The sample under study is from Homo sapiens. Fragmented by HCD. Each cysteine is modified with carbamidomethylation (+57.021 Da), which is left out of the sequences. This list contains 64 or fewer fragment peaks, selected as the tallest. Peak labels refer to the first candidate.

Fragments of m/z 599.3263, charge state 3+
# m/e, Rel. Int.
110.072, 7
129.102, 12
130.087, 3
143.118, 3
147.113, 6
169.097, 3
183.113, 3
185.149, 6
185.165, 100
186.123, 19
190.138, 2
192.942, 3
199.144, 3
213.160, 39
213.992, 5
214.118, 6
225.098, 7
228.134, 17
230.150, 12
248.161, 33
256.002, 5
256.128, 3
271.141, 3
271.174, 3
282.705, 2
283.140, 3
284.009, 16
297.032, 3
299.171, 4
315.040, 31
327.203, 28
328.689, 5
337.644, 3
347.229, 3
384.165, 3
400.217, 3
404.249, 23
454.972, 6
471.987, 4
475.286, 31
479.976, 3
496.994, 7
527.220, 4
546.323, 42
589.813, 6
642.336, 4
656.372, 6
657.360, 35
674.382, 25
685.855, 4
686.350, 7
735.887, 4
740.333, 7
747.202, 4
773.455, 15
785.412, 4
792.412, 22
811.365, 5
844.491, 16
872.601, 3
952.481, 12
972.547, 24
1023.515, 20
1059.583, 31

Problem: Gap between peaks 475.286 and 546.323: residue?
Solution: Measured gap 71.037 versus residue mass 71.037: a match to alanine (A).

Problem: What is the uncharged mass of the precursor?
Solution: 1794.957 Da, calculated as (m/z − 1.00728) × 3.

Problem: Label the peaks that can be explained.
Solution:
185.17: a2
546.32: y6
213.16: b2
657.36: y7-NH3
248.16: y2
475.29: y5
1059.58: y12
327.20: b3
674.38: y7
972.55: y11
404.25: y4
792.41: y17 2+
1023.52: b11
186.12: int. NV-CO
228.13: int. LN
844.49: y9
773.46: y8
129.10: y1-H2O
230.15: y2-H2O
952.48: b10
110.07: imm. H
225.10: int. SH
147.11: y1
589.81: y13-H2O 2+
214.12: int. NV
656.37: y7-H2O
328.69: y7-H2O 2+
642.34: y14 2+
299.17: int. AVQ
685.86: y15 2+
130.09: y1-NH3
347.23: y3
271.14: int. QAA

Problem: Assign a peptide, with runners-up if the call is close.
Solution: VLNVSSHSGAAVQAAGVTK
Confidence: 99%
Not ruled out: none close

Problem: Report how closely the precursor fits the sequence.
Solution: We calculate m/z 599.3269, so the error is -1.0 ppm.

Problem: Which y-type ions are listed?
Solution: y1, y2, y3, y4, y5, y6, y7, y8, y9, y11, y12, y14, y15 and y17.